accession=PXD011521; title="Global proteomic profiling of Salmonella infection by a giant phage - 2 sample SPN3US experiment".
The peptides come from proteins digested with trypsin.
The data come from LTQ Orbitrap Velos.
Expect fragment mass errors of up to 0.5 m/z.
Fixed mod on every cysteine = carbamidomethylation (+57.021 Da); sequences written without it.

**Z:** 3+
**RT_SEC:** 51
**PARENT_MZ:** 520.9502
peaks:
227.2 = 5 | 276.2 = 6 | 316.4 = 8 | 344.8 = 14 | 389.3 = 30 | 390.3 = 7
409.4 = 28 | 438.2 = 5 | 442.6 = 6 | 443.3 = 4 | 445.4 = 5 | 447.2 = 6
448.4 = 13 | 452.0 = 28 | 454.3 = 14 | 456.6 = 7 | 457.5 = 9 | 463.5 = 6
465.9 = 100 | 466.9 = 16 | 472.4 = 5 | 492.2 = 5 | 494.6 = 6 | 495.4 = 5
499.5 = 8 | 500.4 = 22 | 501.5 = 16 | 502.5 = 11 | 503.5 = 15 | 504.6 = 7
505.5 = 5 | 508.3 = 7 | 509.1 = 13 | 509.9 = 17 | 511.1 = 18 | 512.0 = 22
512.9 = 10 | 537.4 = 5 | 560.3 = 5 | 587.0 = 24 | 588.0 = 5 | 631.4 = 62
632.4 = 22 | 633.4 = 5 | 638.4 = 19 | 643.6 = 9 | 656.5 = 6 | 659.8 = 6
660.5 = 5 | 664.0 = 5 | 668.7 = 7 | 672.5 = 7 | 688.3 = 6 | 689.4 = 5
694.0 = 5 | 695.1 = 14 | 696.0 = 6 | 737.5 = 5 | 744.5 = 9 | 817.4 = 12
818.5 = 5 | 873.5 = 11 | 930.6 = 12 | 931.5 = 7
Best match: ATHHIQEIIELTR
ID confidence: 50%
Close rivals: ATHHIQEIIEITR, 50%
The I/L forms fit the peaks equally well.
Annotation (top candidate): y(2) 276.2, b(6)^2 344.8, y(3) 389.3, y(3) 13C 390.3, b(7)^2 409.4, b(4) 447.2, b(8)^2 465.9, y(4)-H2O 500.4, b(5) 560.3, b(10)^2 587.0, y(5) 631.4, y(5) 13C 632.4, b(11)^2 643.6, b(6) 688.3, b(12)^2 694.0, y(11)^2 695.1, y(6) 744.5, b(7) 817.4, b(7) 13C 818.5, y(7) 873.5, b(8) 930.6, b(8) 13C 931.5